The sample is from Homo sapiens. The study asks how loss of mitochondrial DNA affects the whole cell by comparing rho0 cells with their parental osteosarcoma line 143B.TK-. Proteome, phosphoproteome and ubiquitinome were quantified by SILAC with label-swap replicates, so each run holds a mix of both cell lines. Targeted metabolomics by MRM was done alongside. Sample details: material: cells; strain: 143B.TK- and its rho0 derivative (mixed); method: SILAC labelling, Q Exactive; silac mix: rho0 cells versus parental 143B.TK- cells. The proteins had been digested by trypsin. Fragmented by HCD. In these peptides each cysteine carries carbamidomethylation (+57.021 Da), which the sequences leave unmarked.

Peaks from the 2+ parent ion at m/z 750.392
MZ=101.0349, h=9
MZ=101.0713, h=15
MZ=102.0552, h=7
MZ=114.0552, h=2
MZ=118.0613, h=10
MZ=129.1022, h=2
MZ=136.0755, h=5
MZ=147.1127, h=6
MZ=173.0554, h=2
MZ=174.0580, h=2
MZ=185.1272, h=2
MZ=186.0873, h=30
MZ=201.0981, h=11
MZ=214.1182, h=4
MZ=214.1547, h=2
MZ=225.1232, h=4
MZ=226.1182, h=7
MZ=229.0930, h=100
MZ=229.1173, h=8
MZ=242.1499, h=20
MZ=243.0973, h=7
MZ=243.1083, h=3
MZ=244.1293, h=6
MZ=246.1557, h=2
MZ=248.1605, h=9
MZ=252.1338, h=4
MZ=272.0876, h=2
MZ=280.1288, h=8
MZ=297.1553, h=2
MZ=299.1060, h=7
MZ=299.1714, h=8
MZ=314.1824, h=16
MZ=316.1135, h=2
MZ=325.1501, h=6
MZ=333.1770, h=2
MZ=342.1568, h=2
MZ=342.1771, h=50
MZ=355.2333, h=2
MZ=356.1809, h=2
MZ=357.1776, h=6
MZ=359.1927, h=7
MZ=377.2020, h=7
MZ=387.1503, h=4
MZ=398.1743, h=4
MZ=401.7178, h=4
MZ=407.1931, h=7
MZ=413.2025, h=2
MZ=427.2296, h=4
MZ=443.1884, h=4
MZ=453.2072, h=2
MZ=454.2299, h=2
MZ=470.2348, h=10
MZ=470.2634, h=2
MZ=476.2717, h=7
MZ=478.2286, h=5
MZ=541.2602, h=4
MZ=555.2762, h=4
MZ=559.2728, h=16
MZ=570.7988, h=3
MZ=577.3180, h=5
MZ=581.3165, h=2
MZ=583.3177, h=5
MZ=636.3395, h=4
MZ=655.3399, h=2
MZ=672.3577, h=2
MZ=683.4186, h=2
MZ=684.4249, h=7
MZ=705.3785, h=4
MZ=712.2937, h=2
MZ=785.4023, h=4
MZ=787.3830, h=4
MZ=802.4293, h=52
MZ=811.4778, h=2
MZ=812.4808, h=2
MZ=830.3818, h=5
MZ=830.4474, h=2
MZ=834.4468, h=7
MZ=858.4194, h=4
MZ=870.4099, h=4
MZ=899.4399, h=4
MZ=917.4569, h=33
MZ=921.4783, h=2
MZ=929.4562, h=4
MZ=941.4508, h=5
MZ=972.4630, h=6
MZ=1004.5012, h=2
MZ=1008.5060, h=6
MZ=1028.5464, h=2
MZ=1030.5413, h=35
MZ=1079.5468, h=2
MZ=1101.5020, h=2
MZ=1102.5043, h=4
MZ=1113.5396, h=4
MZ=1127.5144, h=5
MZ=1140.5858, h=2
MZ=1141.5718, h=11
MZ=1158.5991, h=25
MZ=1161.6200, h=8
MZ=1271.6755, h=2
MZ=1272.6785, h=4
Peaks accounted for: 229.0930 b2; 802.4293 y7; 342.1771 b3; 1030.5413 y9; 917.4569 y8; 1158.5991 y10; 242.1499 int. QI; 314.1824 a3; 101.0713 Imm-Q; 201.0981 a2; 1141.5718 y10-NH3; 470.2348 b4; 248.1605 y2; 101.0349 b1; 229.1173 int. LD; 226.1182 int. PQ; 377.2020 y3; 476.2717 y4; 102.0552 Imm-E; 359.1927 y3-H2O; 147.1127 y1; 357.1776 int. QLD; 325.1501 b3-NH3; 577.3180 y5; 583.3177 b5; 401.7178 y7²⁺; 705.3785 y6; 785.4023 y7-NH3; 899.4399 y8-H2O; 636.3395 y11²⁺; 555.2762 int. PQTVE; 570.7988 y10-H2O²⁺; 129.1022 y1-H2O; 214.1547 int. QI-CO; 1140.5858 y10-H2O; 453.2072 b4-NH3; 1271.6755 y11; 470.2634 int. IQLD; 355.2333 int. IQL; 454.2299 int. QLDP
Best candidate: [Carbamyl]-GQIQLDPQTVETK
Assignment confidence: 0.99
Close rivals: nothing close
Modified residues: carbamylation on the N-terminus
Monoisotopic mass: 1498.7627 Da
Explained intensity: 66%
Protein: Active breakpoint cluster region-related protein (ABR, Q12979)
Measured neutral mass: 1498.769 Da